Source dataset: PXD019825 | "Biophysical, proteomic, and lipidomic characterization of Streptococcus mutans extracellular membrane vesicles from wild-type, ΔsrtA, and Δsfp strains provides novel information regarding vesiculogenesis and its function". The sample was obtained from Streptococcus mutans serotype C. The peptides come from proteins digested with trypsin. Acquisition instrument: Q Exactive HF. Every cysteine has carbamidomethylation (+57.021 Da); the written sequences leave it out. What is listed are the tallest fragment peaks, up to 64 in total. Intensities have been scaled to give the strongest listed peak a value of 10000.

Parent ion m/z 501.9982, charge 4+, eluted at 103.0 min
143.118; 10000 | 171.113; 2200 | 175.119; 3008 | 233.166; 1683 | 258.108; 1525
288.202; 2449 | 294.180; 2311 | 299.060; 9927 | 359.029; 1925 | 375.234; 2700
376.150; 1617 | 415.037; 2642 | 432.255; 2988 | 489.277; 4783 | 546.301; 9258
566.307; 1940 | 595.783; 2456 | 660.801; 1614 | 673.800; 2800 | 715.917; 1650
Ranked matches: {"FVIEGM[Oxidation]RTDSLM[Oxidation]FASLR": 0.90}
PTMs: oxidation on M6 and oxidation on M12
Precursor mass error: -8.6 ppm
Bonds covered: 3 of 16
From protein: Phosphatidylglycerol--prolipoprotein diacylglyceryl transferase (lgt, P72482)
Location: 212-228
Taxon: Streptococcus mutans
Annotation:
143.118; 10000 ? | 171.113; 2200 ? | 175.119; 3008 y1+ | 233.166; 1683 ? | 258.108; 1525 ?
288.202; 2449 y2+ | 294.180; 2311 ? | 299.060; 9927 ? | 359.029; 1925 ? | 375.234; 2700 y3+
376.150; 1617 ? | 415.037; 2642 ? | 432.255; 2988 ? | 489.277; 4783 ? | 546.301; 9258 ?
566.307; 1940 ? | 595.783; 2456 ? | 660.801; 1614 ? | 673.800; 2800 ? | 715.917; 1650 ?